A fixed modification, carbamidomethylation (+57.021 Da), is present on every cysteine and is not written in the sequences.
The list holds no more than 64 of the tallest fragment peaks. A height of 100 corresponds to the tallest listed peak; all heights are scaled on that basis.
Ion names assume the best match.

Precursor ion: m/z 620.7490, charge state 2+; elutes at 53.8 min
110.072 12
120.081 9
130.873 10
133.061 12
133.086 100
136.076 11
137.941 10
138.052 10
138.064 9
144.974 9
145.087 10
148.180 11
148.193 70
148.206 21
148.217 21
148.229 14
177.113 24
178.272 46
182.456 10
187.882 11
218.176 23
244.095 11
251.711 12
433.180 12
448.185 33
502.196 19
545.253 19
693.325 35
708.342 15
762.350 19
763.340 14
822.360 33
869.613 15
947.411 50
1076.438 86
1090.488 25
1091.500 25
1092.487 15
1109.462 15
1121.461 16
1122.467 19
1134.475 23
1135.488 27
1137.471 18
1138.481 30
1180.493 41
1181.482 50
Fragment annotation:
448.185 y3 +HEY
708.342 y5 +FL
545.253 z4
1109.462 z8
244.095 b2 +DQ
133.061 c1 +D
947.411 c7
693.325 z5+H
110.072 Imm-H
120.081 Imm-F
136.076 Imm-Y
Sequence: DQCEFLHEY 99%
Mods: only the fixed ones
Error: -2.6 ppm
Explained intensity: 20%
Bond coverage: 6 of 8
Taxon: Homo sapiens
Neutral mass: 1239.483 Da

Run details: The sample was sourced from Homo sapiens. No protease digestion was performed before the peptides were measured. Spectra were recorded on Orbitrap Fusion Lumos using EThcD fragmentation.